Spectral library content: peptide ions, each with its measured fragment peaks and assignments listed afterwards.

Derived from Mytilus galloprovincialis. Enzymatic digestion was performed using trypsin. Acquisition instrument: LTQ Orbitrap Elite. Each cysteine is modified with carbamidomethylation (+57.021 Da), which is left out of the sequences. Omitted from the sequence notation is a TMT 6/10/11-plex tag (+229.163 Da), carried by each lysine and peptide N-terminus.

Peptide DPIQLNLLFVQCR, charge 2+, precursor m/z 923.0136
m/z = 101.071; y = 31; assignment = imm Q
m/z = 120.080; y = 58; assignment = imm F
m/z = 175.118; y = 48; assignment = y1
m/z = 183.149; y = 49; assignment = internal PI-CO
m/z = 211.143; y = 31; assignment = internal PI
m/z = 228.134; y = 54; assignment = internal LN
m/z = 230.169; y = 197; assignment = cleaved tag
m/z = 253.240; y = 270
m/z = 257.254; y = 320
m/z = 259.273; y = 341
m/z = 273.211; y = 120
m/z = 318.121; y = 40; assignment = y2-NH3
m/z = 339.202; y = 69; assignment = internal PIQ
m/z = 345.195; y = 329; assignment = b1
m/z = 357.450; y = 24
m/z = 429.153; y = 29
m/z = 442.247; y = 59; assignment = b2
m/z = 452.286; y = 35; assignment = internal PIQL
m/z = 469.277; y = 24; assignment = internal IQLN
m/z = 488.285; y = 26; assignment = internal NLLF
m/z = 527.336; y = 73; assignment = a3
m/z = 555.330; y = 94; assignment = b3
m/z = 562.274; y = 26; assignment = y4
m/z = 612.603; y = 24
m/z = 655.392; y = 58; assignment = a4
m/z = 679.414; y = 36; assignment = internal PIQLNL
m/z = 683.389; y = 182; assignment = b4
m/z = 685.404; y = 24
m/z = 709.341; y = 41; assignment = y5
m/z = 747.474; y = 26
m/z = 788.967; y = 36
m/z = 794.440; y = 25
m/z = 794.741; y = 31
m/z = 796.472; y = 59; assignment = b5
m/z = 798.489; y = 24
m/z = 822.427; y = 79; assignment = y6
m/z = 878.811; y = 23
m/z = 910.517; y = 145; assignment = b6
m/z = 928.306; y = 25
m/z = 943.435; y = 26
m/z = 1023.599; y = 77; assignment = b7
m/z = 1033.055; y = 27
m/z = 1049.551; y = 98; assignment = y8
m/z = 1059.079; y = 28
m/z = 1096.719; y = 27
m/z = 1136.680; y = 52; assignment = b8
m/z = 1162.635; y = 104; assignment = y9
m/z = 1186.878; y = 30
m/z = 1273.657; y = 54; assignment = y10-NH3
m/z = 1284.741; y = 37
m/z = 1290.690; y = 101; assignment = y10
m/z = 1291.703; y = 148; assignment = y10 isotope
m/z = 1328.629; y = 32
m/z = 1359.365; y = 33
m/z = 1405.764; y = 42
m/z = 1483.794; y = 83; assignment = y12-NH3
m/z = 1500.824; y = 999; assignment = y12
m/z = 1502.840; y = 160
m/z = 1616.842; y = 77
m/z = 1686.868; y = 49
m/z = 1687.890; y = 174
m/z = 1688.884; y = 202
m/z = 1690.878; y = 134
m/z = 1791.321; y = 42
Conf.: near certain

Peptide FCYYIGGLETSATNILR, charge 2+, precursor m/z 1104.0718
m/z = 133.850; y = 65
m/z = 136.076; y = 123; assignment = imm Y
m/z = 175.118; y = 285; assignment = y1
m/z = 230.169; y = 791; assignment = cleaved tag
m/z = 253.241; y = 553
m/z = 255.260; y = 793
m/z = 258.784; y = 76
m/z = 259.274; y = 722
m/z = 271.176; y = 121; assignment = y2-NH3
m/z = 296.107; y = 114
m/z = 349.243; y = 244; assignment = a1
m/z = 377.238; y = 228; assignment = b1
m/z = 405.275; y = 72
m/z = 411.271; y = 87
m/z = 445.651; y = 74
m/z = 498.305; y = 113; assignment = y4-NH3
m/z = 509.273; y = 299; assignment = a2
m/z = 509.940; y = 69
m/z = 513.409; y = 85
m/z = 536.255; y = 94
m/z = 537.269; y = 280; assignment = b2
m/z = 558.299; y = 77
m/z = 570.228; y = 66
m/z = 603.350; y = 67
m/z = 619.557; y = 83
m/z = 623.232; y = 68
m/z = 635.226; y = 74
m/z = 672.337; y = 304; assignment = a3
m/z = 690.993; y = 97
m/z = 699.331; y = 74
m/z = 700.332; y = 474; assignment = b3
m/z = 703.626; y = 76
m/z = 703.736; y = 72
m/z = 735.689; y = 78
m/z = 765.593; y = 72
m/z = 791.555; y = 77
m/z = 835.397; y = 244; assignment = a4
m/z = 863.392; y = 584; assignment = b4
m/z = 875.484; y = 166; assignment = y8
m/z = 885.965; y = 94
m/z = 976.474; y = 522; assignment = b5
m/z = 1025.266; y = 89
m/z = 1090.521; y = 301; assignment = b7
m/z = 1163.979; y = 92
m/z = 1174.635; y = 238; assignment = y11
m/z = 1203.604; y = 103; assignment = b8
m/z = 1224.492; y = 79
m/z = 1231.663; y = 999; assignment = y12
m/z = 1259.372; y = 92
m/z = 1322.169; y = 102
m/z = 1332.632; y = 205; assignment = b9
m/z = 1340.626; y = 96
m/z = 1344.748; y = 522; assignment = y13
m/z = 1472.118; y = 95
m/z = 1482.686; y = 97
m/z = 1507.795; y = 292; assignment = y14
m/z = 1508.812; y = 357
m/z = 1539.693; y = 121
m/z = 1670.860; y = 254; assignment = y15
m/z = 1688.295; y = 105
m/z = 1830.877; y = 536; assignment = y16
m/z = 1854.678; y = 121
m/z = 1860.404; y = 137
m/z = 1890.172; y = 129
Conf.: near certain

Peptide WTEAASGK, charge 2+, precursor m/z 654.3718
m/z = 110.072; y = 27
m/z = 120.081; y = 29
m/z = 173.150; y = 31
m/z = 175.157; y = 46
m/z = 178.122; y = 21
m/z = 186.153; y = 39
m/z = 188.160; y = 80
m/z = 209.722; y = 18
m/z = 218.228; y = 24
m/z = 230.170; y = 913; assignment = cleaved tag
m/z = 231.098; y = 21
m/z = 244.321; y = 19
m/z = 248.181; y = 31
m/z = 251.248; y = 794
m/z = 253.253; y = 70
m/z = 257.255; y = 948
m/z = 259.274; y = 999
m/z = 279.074; y = 21
m/z = 296.088; y = 19
m/z = 302.134; y = 39; assignment = internal TEA
m/z = 303.105; y = 20
m/z = 315.260; y = 25
m/z = 330.271; y = 22
m/z = 343.255; y = 41
m/z = 351.312; y = 65
m/z = 359.101; y = 23
m/z = 373.467; y = 21
m/z = 376.277; y = 66; assignment = y1
m/z = 388.255; y = 94; assignment = a1
m/z = 416.250; y = 108; assignment = b1
m/z = 433.299; y = 65; assignment = y2
m/z = 436.163; y = 26
m/z = 437.505; y = 21
m/z = 471.315; y = 36
m/z = 489.302; y = 32; assignment = a2
m/z = 517.297; y = 51; assignment = b2
m/z = 520.328; y = 120; assignment = y3
m/z = 559.849; y = 27
m/z = 591.365; y = 151; assignment = y4
m/z = 618.342; y = 90; assignment = a3
m/z = 646.339; y = 205; assignment = b3
m/z = 662.401; y = 198; assignment = y5
m/z = 686.275; y = 33
m/z = 689.382; y = 32; assignment = a4
m/z = 717.376; y = 149; assignment = b4
m/z = 788.414; y = 103; assignment = b5
m/z = 791.445; y = 119; assignment = y6
m/z = 858.639; y = 28
m/z = 866.736; y = 29
m/z = 875.442; y = 40; assignment = b6
m/z = 892.491; y = 371; assignment = y7
m/z = 922.560; y = 23
m/z = 927.149; y = 30
m/z = 950.477; y = 70
m/z = 1078.567; y = 184
m/z = 1098.791; y = 31
m/z = 1127.499; y = 32
m/z = 1132.595; y = 58
m/z = 1148.634; y = 53
m/z = 1149.608; y = 215
m/z = 1150.609; y = 879
m/z = 1153.619; y = 259
m/z = 1200.823; y = 37
m/z = 1216.951; y = 35
Conf.: near certain

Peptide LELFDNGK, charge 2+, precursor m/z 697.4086
m/z = 110.071; y = 140
m/z = 120.081; y = 46; assignment = imm F
m/z = 136.076; y = 50
m/z = 176.160; y = 36
m/z = 186.154; y = 22
m/z = 188.160; y = 52
m/z = 189.136; y = 24
m/z = 229.168; y = 25
m/z = 230.170; y = 657; assignment = cleaved tag
m/z = 248.182; y = 53
m/z = 251.248; y = 953
m/z = 253.255; y = 36
m/z = 255.890; y = 22
m/z = 257.255; y = 928
m/z = 259.261; y = 52
m/z = 259.274; y = 999
m/z = 315.259; y = 141; assignment = a1
m/z = 329.238; y = 24
m/z = 343.254; y = 152; assignment = b1
m/z = 349.306; y = 45
m/z = 376.276; y = 80; assignment = y1
m/z = 377.238; y = 28
m/z = 433.298; y = 58; assignment = y2
m/z = 444.303; y = 57; assignment = a2
m/z = 453.449; y = 22
m/z = 472.297; y = 375; assignment = b2
m/z = 547.340; y = 145; assignment = y3
m/z = 557.388; y = 26; assignment = a3
m/z = 585.382; y = 217; assignment = b3
m/z = 585.483; y = 21
m/z = 596.609; y = 21
m/z = 608.592; y = 22
m/z = 629.437; y = 23
m/z = 662.368; y = 94; assignment = y4
m/z = 668.577; y = 22
m/z = 683.613; y = 23
m/z = 686.113; y = 25
m/z = 712.347; y = 23
m/z = 747.345; y = 25
m/z = 809.436; y = 150; assignment = y5
m/z = 846.656; y = 22
m/z = 847.478; y = 229; assignment = b5
m/z = 850.231; y = 23
m/z = 882.161; y = 27
m/z = 888.517; y = 26
m/z = 922.519; y = 105; assignment = y6
m/z = 926.705; y = 22
m/z = 961.523; y = 35; assignment = b6
m/z = 1018.542; y = 45; assignment = b7
m/z = 1036.548; y = 69
m/z = 1036.652; y = 29
m/z = 1051.555; y = 155; assignment = y7
m/z = 1076.209; y = 27
m/z = 1081.922; y = 27
m/z = 1155.098; y = 27
m/z = 1164.636; y = 47
m/z = 1218.657; y = 93
m/z = 1220.652; y = 43
m/z = 1222.665; y = 43
m/z = 1235.679; y = 96
m/z = 1236.685; y = 589
m/z = 1238.691; y = 33
m/z = 1239.688; y = 159
m/z = 1294.569; y = 31
Conf.: near certain